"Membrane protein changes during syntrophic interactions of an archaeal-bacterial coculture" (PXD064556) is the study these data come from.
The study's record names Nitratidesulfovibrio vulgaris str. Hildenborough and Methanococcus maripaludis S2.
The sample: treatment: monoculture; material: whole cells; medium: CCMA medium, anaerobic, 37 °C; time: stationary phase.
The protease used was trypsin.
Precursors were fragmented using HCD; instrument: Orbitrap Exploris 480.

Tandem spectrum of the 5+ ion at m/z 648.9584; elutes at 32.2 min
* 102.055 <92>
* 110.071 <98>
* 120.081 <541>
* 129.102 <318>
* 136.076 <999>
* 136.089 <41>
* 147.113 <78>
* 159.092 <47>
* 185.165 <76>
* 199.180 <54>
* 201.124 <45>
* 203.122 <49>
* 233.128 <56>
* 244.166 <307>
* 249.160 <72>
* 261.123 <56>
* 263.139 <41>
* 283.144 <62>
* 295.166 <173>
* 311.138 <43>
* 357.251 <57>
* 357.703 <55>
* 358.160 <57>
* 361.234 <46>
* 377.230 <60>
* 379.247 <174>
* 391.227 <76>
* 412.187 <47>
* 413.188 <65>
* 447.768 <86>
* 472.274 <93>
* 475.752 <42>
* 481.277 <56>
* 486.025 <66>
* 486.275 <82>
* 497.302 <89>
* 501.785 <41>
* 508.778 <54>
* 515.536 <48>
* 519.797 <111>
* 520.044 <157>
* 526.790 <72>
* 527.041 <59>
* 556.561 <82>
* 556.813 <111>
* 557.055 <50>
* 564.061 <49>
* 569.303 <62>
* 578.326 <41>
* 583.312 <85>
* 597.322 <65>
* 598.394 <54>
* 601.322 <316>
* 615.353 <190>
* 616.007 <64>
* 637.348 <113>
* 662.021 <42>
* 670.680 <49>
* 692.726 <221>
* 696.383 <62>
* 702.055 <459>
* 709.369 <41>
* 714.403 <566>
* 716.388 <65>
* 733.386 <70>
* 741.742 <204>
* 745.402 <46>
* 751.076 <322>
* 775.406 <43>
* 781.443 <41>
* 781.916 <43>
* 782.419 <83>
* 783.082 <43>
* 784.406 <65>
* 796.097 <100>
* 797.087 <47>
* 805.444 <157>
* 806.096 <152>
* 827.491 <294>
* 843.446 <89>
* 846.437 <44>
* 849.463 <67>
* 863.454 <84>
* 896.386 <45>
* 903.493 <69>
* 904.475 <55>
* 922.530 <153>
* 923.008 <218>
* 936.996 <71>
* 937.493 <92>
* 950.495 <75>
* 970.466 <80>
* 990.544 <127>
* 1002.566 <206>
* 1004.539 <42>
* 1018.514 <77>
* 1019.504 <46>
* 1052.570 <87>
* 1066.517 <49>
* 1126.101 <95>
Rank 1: KIHPPAHIVIVSERHEPYFYLLEDLPK 99%
PTMs: none; Elemental formula: C154H234N38O39; Calculated monoisotopic mass: 3239.7495 Da; Matched intensity: 58%; Bonds covered: 15 of 26; Protein match: DUF356 domain-containing protein (MMP1473, Q6LX79); Location: 77-103; Observed mass: 3239.756 Da; Order not shown by the fragments: K1-H3, P4-H7, I10-V11, S12-E16, P17-Y18
Marked peaks: [(102.055, "imm(E)"), (110.071, "imm(H)"), (120.081, "imm(F)"), (129.102, "y1-H2O"), (136.076, "imm(Y)"), (147.113, "y1"), (233.128, "internal PY-CO"), (244.166, "y2"), (261.123, "internal PY"), (283.144, "internal YF-CO"), (311.138, "internal YF"), (357.251, "y3"), (357.703, "y6^2"), (358.160, "internal LED"), (361.234, "b3-H2O"), (379.247, "b3"), (391.227, "b7^2"), (447.768, "b8^2"), (472.274, "y4"), (497.302, "b9^2"), (569.303, "y9^2"), (583.312, "y5-H2O"), (601.322, "y5"), (615.353, "b16^3"), (696.383, "y6-H2O"), (702.055, "b18^3"), (714.403, "y6"), (751.076, "b19^3"), (781.443, "b7"), (783.082, "y19^3"), (805.444, "b20^3"), (827.491, "y7"), (922.530, "b16^2"), (990.544, "y8"), (1018.514, "y16^2"), (1052.570, "b18^2"), (1126.101, "b19^2")]